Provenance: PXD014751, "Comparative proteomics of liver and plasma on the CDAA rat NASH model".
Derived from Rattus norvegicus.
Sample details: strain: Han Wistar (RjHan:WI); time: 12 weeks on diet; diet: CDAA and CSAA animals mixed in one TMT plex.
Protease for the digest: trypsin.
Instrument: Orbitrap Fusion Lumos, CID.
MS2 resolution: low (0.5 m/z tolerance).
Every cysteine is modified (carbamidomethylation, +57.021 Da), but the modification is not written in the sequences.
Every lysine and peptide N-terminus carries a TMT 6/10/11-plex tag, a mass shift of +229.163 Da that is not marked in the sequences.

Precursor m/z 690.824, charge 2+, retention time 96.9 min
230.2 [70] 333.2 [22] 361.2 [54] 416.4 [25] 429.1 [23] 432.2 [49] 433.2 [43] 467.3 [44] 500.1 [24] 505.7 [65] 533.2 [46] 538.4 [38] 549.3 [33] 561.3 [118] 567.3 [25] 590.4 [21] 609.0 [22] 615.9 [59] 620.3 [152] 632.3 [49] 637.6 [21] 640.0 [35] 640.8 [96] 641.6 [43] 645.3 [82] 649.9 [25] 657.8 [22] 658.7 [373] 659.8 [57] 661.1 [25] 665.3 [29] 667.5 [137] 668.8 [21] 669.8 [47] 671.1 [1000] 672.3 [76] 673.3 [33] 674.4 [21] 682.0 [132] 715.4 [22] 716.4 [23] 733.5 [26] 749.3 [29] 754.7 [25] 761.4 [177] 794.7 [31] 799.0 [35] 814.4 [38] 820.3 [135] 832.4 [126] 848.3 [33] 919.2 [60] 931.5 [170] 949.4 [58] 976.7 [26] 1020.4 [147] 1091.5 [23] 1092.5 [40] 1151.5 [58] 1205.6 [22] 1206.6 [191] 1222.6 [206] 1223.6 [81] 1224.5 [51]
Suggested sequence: MAEAEAVCDR 99%
Modifications: only the fixed ones
Elemental formula: C52[13C]4H94N15[15N]O20S2
Theoretical neutral mass: 1379.6376 Da
Share of listed intensity explained: 33%
Bonds covered: 9 of 9
Specificity: one end was not made by the enzyme
Residues whose order the peaks leave open: none
Identified fragments:
| m/z | ion |
|---|---|
| 549.3 | y4 |
| 620.3 | y5 +A |
| 749.3 | y6 +E |
| 820.3 | y7 +A |
| 949.4 | y8 +E |
| 1020.4 | y9 +A |
| 361.2 | b1 +M |
| 561.3 | b3 +AE |
| 632.3 | b4 +A |
| 761.4 | b5 +E |
| 832.4 | b6 +A |
| 931.5 | b7 +V |
| 1091.5 | b8 +C |
| 1206.6 | b9 +D |
| 814.4 | b6-H2O |
| 333.2 | a1 |
| 533.2 | a3 |
| 682.0 | prec-H2O(2+) |